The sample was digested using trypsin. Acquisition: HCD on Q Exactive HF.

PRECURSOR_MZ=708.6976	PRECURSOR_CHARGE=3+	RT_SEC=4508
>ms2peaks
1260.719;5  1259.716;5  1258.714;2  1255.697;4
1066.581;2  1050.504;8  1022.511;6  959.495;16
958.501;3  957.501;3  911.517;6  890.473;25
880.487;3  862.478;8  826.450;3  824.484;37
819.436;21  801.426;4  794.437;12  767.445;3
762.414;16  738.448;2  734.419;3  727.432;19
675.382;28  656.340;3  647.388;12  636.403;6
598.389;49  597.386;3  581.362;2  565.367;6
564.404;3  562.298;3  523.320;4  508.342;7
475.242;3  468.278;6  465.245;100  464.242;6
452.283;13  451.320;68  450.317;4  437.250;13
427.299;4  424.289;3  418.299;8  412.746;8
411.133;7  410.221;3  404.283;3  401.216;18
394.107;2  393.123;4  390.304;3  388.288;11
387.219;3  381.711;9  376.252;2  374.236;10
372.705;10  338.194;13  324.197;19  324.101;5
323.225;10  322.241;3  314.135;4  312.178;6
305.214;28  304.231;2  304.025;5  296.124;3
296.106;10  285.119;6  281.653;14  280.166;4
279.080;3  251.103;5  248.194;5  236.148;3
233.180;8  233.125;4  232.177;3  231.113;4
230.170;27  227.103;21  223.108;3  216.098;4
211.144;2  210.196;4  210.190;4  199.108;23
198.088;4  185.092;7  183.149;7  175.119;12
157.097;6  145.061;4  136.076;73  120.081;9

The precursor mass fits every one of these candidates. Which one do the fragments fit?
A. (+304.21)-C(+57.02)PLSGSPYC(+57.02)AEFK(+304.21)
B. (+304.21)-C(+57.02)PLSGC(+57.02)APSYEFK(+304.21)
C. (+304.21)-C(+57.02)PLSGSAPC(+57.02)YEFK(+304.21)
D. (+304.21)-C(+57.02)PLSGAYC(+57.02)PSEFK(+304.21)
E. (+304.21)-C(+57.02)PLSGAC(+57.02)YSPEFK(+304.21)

The answer is E.

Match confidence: 99%
Peaks accounted for: b1 at 465.245, immonium Y at 136.076, y1 at 451.320, y2 at 598.389, y4 at 824.484, b3 at 675.382, tag ion at 305.214, b6 at 890.473, internal-PE-CO at 199.108, internal-PE at 227.103, b5 at 819.436, y3 at 727.432, b4 at 762.414, a1 at 437.250, a3 at 647.388, internal-C(+57.02)Y-CO at 296.106, immonium F at 120.081, b7 at 1050.504, a6 at 862.478, y4^2+ at 412.746, internal-C(+57.02)YS at 411.133, internal-SP at 185.092, internal-PL-CO at 183.149, y5 at 911.517, a7 at 1022.511, internal-SP-CO at 157.097, internal-YS at 251.103, internal-C(+57.02)Y at 324.101, internal-SGA-H2O at 198.088, internal-SPE at 314.135, internal-SG at 145.061, b5-H2O at 801.426, internal-C(+57.02)YS-H2O at 393.123, internal-SGA at 216.098, b2 at 562.298, a4 at 734.419, internal-SPE-H2O at 296.124, internal-YS-CO at 223.108, internal-PL at 211.144, y2-NH3 at 581.362